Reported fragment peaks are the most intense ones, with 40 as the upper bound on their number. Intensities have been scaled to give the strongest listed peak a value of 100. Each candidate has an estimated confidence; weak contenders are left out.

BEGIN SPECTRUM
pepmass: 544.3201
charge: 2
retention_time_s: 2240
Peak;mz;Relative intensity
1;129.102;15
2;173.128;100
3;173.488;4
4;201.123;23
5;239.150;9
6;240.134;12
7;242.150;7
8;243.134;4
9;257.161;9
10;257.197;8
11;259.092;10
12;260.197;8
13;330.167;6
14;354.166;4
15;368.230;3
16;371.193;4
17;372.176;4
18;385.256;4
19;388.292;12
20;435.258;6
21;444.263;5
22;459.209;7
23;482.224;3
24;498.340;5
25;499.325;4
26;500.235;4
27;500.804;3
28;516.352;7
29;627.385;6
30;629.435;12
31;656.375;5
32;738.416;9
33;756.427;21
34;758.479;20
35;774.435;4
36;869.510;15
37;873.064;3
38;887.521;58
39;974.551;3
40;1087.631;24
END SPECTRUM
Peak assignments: 260.20 y2 +KL, 388.29 y3 +K, 516.35 y4 +Q, 629.44 y5 +I, 758.48 y6 +E, 887.52 y7 +E, 444.26 y7++, 500.80 y8++ +L, 201.12 b2 +SL, 330.17 b3 +E, 459.21 b4 +E, 498.34 y4-H2O, 499.33 y4-NH3, 869.51 y7-H2O, 435.26 y7-H2O++, 173.13 a2, 1087.63 precursor, 242.15 internal IQ, 243.13 internal LE, 257.16 internal QK, 257.20 internal KK, 259.09 internal EE, 354.17 internal LEE-H2O, 371.19 internal EIQ, 372.18 internal LEE, 385.26 internal QKK, 500.24 internal EEIQ
Interpretation: SLEEIQKKL
Est. probability: 99%
Monoisotopic mass: 1086.6285 Da
Intensity explained: 79%
Bond coverage: 7 of 8

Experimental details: This one is from Homo sapiens. The sample: run type: fraction series; strain: SK-N-MC expressing HLA-A*02:01; material: cells; health: Ewing sarcoma; treatment: untreated; extract: HLA class I peptides (bb7.2 immunoprecipitation); fraction: 7. A protease was not used on the sample before the peptides were measured. Measurements were performed with Orbitrap Fusion as the instrument.